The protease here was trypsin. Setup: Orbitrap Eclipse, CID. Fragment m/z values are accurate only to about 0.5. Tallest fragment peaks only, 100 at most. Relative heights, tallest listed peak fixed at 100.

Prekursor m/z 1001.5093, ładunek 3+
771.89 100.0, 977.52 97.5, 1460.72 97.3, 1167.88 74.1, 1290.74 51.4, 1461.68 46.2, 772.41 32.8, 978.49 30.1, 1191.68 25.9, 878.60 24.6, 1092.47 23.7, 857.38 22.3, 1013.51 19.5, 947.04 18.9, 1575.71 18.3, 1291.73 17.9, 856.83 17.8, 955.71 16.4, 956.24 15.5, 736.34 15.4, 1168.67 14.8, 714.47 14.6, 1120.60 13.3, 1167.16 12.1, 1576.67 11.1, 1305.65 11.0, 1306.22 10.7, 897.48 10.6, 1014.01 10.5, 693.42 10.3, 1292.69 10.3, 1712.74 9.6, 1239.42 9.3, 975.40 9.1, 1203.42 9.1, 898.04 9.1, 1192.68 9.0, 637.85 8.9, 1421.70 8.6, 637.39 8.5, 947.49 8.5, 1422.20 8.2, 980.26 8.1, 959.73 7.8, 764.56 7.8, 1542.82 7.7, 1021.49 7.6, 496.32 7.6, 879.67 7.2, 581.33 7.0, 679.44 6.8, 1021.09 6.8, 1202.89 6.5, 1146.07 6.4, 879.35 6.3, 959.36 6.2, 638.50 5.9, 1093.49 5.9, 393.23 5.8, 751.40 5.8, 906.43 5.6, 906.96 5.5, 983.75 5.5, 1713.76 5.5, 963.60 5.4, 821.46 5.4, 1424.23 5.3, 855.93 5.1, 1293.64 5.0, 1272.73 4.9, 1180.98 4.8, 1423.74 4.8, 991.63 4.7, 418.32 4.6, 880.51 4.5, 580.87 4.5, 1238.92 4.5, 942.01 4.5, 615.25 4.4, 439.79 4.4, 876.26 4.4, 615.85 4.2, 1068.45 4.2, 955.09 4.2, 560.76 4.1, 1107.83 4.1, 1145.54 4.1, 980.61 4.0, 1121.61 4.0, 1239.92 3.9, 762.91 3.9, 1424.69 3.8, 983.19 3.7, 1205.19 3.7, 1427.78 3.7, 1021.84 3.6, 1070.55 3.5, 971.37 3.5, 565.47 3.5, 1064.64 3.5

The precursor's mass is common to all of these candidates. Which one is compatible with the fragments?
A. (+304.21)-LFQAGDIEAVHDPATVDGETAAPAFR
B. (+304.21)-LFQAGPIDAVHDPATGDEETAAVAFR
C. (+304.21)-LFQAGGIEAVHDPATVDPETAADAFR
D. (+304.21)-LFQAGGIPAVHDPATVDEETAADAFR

The answer is C, (+304.21)-LFQAGGIEAVHDPATVDPETAADAFR. b and y ion matches: 10 for A, 8 for B, 30 for C and 12 for D.

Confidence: 99%
Assignments:
- y3, 393.23
- y7, 751.40
- y9, 977.52
- y10, 1092.47
- y14, 1460.72
- y15, 1575.71
- y16, 1712.74
- y16 2+, 857.38
- y18 2+, 942.01
- b1, 418.32
- b2, 565.47
- b3, 693.42
- b4, 764.56
- b5, 821.46
- b6, 878.60
- b7, 991.63
- b8, 1120.60
- b9, 1191.68
- b10, 1290.74
- b11, 1427.78
- b11 2+, 714.47
- b12, 1542.82
- b12 2+, 771.89
- b14 2+, 855.93
- b16 2+, 956.24
- b17 2+, 1013.51
- b23 2+, 1305.65
- b10-H2O, 1272.73
- b16-H2O 2+, 947.04
- a7, 963.60
- b15-H2O 2+ or y17-H2O 2+, 897.48
- y9 13C, 978.49
- y10 13C, 1093.49
- b8 13C, 1121.61
- b9 13C, 1192.68
- b10 13C, 1291.73
- y14 13C, 1461.68
- y15 13C, 1576.67
- y16 13C, 1713.76